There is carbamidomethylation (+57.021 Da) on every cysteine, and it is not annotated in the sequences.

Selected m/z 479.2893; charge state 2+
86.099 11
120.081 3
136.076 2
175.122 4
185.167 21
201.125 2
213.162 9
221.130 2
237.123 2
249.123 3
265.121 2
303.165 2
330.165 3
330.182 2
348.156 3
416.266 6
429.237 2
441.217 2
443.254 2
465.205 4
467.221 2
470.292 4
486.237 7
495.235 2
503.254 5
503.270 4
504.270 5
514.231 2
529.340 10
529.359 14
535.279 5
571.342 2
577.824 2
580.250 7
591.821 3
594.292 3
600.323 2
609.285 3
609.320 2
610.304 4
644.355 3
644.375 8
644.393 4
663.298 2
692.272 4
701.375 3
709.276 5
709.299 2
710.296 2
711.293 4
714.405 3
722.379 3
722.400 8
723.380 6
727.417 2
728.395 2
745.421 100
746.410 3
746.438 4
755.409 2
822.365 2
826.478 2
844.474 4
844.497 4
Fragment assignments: 175.122: y1 +R, 416.266: y3 +LQ, 529.340: y4 +L, 644.375: y5 +D, 745.421: y6 +T, 844.497: y7 +V, 213.162: b2 +LV, 429.237: b4 +TD, 727.417: y6-H2O, 728.395: y6-NH3, 826.478: y7-H2O, 185.167: a2, 470.292: p-H2O++, 201.125: internal-VT, 443.254: internal-TDLL, 86.099: immonium L/I
ID: LVTDLLQR, 99%
PTMs: none; Share of listed intensity explained: 53%; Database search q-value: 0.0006; Species: Homo sapiens; Precursor neutral mass: 956.564 Da; Order taken from the database: L6-Q7

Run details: In terms of species, the sample is from Homo sapiens. Protein digestion was performed with trypsin. The spectra were recorded on TripleTOF 5600.